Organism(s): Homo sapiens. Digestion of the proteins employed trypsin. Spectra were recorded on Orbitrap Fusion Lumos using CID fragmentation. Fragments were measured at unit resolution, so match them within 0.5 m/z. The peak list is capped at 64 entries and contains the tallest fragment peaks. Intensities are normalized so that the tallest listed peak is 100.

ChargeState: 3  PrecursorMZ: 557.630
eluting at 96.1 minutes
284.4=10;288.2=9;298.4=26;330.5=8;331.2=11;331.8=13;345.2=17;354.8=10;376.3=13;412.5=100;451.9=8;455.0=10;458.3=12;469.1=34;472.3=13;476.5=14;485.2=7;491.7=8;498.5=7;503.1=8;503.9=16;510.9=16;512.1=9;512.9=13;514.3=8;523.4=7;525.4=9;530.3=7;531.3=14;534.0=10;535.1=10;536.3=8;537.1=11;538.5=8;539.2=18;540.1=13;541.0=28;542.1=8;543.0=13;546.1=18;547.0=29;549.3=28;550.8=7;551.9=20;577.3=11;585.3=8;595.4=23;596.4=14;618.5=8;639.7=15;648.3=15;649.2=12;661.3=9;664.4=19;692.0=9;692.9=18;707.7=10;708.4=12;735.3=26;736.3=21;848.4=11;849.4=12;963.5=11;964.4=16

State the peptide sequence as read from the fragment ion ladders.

Precursor neutral mass is 1669.868 Da (m/z 557.630, charge state 3+).

y series | from C-terminus | start H2O + H+ (19.018):
y2 288.2: +269.2 = a gap that could be L/I + R
y4 577.3: +289.1 = a gap that could be C(+57.02) + E
y5 648.3: +71.0 = A
y6 735.3: +87.0 = S
y7 848.4: +113.1 = L/I
y8 963.5: +115.1 = D
Whole peptide (MH+) minus the last y ion: 707.4 = an unassigned stretch

In the b series, reading runs from the N-terminus and begins at a proton (1.007):
b1 345.2: +344.2 = D with the terminal +229.16
b2 458.3: +113.1 = L/I
b3 595.4: +137.1 = H
b4 708.4: +113.0 = L/I

These singly charged ions give only part of the sequence: (tmt)-DLHLDLSA<gap 289.1><gap 269.2>. Leu and Ile weigh the same, so both are written L.

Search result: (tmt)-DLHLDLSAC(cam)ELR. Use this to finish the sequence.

- C(cam)E: calculated 289.073, observed 289.1
- LR: calculated 269.185, observed 269.2
Peptide mass: 1669.866 Da (calculated).

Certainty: confident
Annotated peaks: 288.2 y2+ | 298.4 b3++ | 345.2 b1+ | 354.8 b4++ | 412.5 b5++ | 458.3 b2+ | 469.1 b6++ | 551.9 p-H2O+++ | 577.3 y4+ | 595.4 b3+ | 648.3 y5+ | 708.4 b4+ | 735.3 y6+ | 848.4 y7+ | 963.5 y8+